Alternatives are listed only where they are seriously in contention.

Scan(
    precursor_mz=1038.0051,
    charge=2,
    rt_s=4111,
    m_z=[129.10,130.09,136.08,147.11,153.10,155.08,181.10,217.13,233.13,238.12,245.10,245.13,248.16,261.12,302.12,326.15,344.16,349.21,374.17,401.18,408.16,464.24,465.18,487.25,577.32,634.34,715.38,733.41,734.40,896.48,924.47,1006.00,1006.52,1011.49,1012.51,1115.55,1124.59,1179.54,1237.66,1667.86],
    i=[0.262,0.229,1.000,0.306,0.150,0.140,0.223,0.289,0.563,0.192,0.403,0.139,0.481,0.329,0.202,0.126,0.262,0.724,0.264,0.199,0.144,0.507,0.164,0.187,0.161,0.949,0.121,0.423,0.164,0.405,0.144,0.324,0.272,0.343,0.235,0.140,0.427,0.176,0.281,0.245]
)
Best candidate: YPM[+15.9949]GPFELLDYVGLDTTK (0.99)
Explained intensity: 87%
Cleavages seen: 14 of 17
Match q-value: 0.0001
Source protein: Hydroxyacyl-coenzyme A dehydrogenase, mitochondrial (Hadh, Q61425)
Protein positions: 254-271
Protein's organism: Mus musculus
Measured neutral mass: 2073.996 Da
Annotated peaks:
mz,ion
129.10,y1-H2O
130.09,y1-NH3
136.08,immonium Y
147.11,y1
155.08,internal GP
217.13,internal PF-CO
233.13,a2
245.10,internal PM[+15.9949]
245.13,internal PF
248.16,y2
261.12,b2
302.12,internal PM[+15.9949]G
344.16,b3-CH4SO
349.21,y3
374.17,internal PFE
401.18,b4-CH4SO
408.16,b3
464.24,y4
465.18,b4
487.25,internal PFEL
577.32,y5
634.34,y6
733.41,y7
896.48,y8
1006.00,precursor-CH4SO 2+
1011.49,y9
1115.55,b10-CH4SO
1124.59,y10
1179.54,b10
1237.66,y11
1667.86,y15

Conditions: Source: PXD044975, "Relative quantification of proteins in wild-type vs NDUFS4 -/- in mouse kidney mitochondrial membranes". The sample derives from Mus musculus. Conditions of this sample: material: kidney mitochondrial membranes; genotype: Ndufs4 knockout (-/-); health: Leigh syndrome model; time: age 4-5 weeks. The protein sample was treated with trypsin for digestion. Measured on Q Exactive HF (HCD).